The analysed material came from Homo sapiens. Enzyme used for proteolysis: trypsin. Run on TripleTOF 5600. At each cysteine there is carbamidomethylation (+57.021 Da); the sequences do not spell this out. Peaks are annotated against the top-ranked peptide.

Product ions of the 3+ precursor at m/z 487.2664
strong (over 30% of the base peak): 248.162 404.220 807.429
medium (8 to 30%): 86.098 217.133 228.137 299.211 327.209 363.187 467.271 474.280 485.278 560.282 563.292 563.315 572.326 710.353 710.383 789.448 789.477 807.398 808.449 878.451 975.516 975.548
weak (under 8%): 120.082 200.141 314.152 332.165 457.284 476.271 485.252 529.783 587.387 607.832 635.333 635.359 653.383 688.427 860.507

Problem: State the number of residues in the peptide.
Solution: 15 residues long.

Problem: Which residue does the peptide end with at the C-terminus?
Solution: It is lysine (K).

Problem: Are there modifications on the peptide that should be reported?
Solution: No reportable modification.

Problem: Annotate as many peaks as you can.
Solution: 248.162 is y2 | 363.187 is y3 | 476.271 is y4 | 563.292 is y5 | 710.383 is y6 | 807.429 is y7 | 404.220 is y7²⁺ | 878.451 is y8 | 975.516 is y9 | 228.137 is b3 | 327.209 is b4 | 485.278 is b6 | 529.783 is y10-H2O²⁺ | 607.832 is y12-H2O²⁺ | 467.271 is b6-H2O | 635.359 is b8-H2O | 200.141 is a3 | 299.211 is a4 | 314.152 is PFS-H2O internal | 332.165 is PFS internal | 86.098 is immonium L/I | 120.082 is immonium F

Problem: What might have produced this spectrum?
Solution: GGLVGTPAPFSIDTK
Reliability: 99%